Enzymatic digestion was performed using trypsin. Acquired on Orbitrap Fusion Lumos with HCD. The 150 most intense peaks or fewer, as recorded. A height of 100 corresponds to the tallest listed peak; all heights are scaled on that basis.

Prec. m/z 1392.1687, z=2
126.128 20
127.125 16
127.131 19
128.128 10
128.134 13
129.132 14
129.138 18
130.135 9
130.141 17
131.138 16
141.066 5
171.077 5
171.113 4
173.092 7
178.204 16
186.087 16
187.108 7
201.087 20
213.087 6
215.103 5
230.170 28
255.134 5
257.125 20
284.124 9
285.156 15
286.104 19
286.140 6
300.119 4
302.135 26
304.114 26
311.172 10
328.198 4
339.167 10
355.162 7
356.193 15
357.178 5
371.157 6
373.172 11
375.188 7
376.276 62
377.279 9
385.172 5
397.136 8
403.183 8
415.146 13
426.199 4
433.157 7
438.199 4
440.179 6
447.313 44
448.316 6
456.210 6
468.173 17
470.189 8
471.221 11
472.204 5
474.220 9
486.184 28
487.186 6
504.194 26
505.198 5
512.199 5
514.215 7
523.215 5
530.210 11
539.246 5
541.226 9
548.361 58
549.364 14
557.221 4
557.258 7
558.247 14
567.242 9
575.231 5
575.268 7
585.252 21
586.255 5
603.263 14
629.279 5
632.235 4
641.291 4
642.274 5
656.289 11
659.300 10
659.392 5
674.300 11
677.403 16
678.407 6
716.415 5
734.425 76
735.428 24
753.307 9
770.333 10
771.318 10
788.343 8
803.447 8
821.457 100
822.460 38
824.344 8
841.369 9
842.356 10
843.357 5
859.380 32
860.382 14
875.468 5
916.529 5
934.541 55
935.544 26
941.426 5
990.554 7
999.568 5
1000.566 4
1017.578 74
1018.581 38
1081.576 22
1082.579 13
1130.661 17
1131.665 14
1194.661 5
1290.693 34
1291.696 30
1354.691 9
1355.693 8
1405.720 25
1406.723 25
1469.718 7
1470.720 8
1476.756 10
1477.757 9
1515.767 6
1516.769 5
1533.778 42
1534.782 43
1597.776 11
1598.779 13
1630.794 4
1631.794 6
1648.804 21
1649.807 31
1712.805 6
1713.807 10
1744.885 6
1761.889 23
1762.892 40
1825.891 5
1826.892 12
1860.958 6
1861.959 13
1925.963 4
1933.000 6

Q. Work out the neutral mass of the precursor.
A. Neutral mass: 2782.323 Da; formula: (m/z − 1.00728) × 2.

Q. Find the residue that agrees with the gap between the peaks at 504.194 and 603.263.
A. It works out to 99.069, which fits valine (V) (residue mass 99.068).

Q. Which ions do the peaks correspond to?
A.
y1+ 376.28
y2+ 447.31
y3+ 548.36
y4+ 677.40
y5+ 734.43
y6+ 821.46
y7+ 934.54
y8+ 1081.58
y9+ 1194.66
y10+ 1354.69
y11+ 1469.72
y13+ 1597.78
y14+ 1712.81
y15+ 1825.89
b2+ 201.09
b3+ 302.14
b5+ 504.19
b6+ 603.26
b7+ 674.30
b8+ 788.34
b9+ 859.38
y4-H2O+ 659.39
y5-H2O+ 716.42
y6-H2O+ 803.45
y7-H2O+ 916.53
y8-CH4SO+ 1017.58
y9-CH4SO+ 1130.66
y10-CH4SO+ 1290.69
y11-CH4SO+ 1405.72
y12-CH4SO+ 1476.76
y13-CH4SO+ 1533.78
y14-CH4SO+ 1648.80
y15-CH4SO+ 1761.89
y16-CH4SO+ 1860.96
b3-H2O+ 284.12
b4-H2O+ 371.16
b5-H2O+ 486.18
b6-H2O+ 585.25
b7-H2O+ 656.29
b8-H2O+ 770.33
b8-NH3+ 771.32
b9-H2O+ 841.37
b9-NH3+ 842.36
b10-NH3+ 941.43
a2+ 173.09
a6+ 575.27
internal-VA 171.11
internal-AN 186.09
internal-DV-CO 187.11
internal-DV 215.10
internal-ANA 257.13
internal-VAN 285.16
internal-TSD-H2O 286.10
internal-DVA 286.14
internal-TSD 304.11
internal-VANA 356.19
internal-LDGA 357.18
internal-SDVA 373.17
internal-TSDV 403.18
internal-ETSD 433.16
cleaved tag 230.17
reporter 126.13
reporter 127.13
reporter 127.13
reporter 128.13
reporter 128.13
reporter 129.13
reporter 129.14
reporter 130.14
reporter 130.14
reporter 131.14
y1+ isotope 377.28
y2+ isotope 448.32
b5-H2O+ isotope 487.19
b5+ isotope 505.20
y3+ isotope 549.36
b6-H2O+ isotope 586.26
y4+ isotope 678.41
y5+ isotope 735.43
y6+ isotope 822.46
b9-NH3+ isotope 843.36
b9+ isotope 860.38
y7+ isotope 935.54
y8-CH4SO+ isotope 1018.58
y8+ isotope 1082.58
y9-CH4SO+ isotope 1131.67
y10-CH4SO+ isotope 1291.70
y10+ isotope 1355.69
y11-CH4SO+ isotope 1406.72
y11+ isotope 1470.72
y12-CH4SO+ isotope 1477.76
y13-CH4SO+ isotope 1534.78
y13+ isotope 1598.78
y14-CH4SO+ isotope 1649.81
y14+ isotope 1713.81
y15-CH4SO+ isotope 1762.89

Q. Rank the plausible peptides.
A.
1) AETSDVANAVLDGADC[+57.0215]IM[+15.9949]LSGETAK[+229.1629] (99%)

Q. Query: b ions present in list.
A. b2, b3, b5, b6, b7, b8 and b9.

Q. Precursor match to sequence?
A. Computed m/z 1392.1675, giving +0.9 ppm error.

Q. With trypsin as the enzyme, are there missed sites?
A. Zero.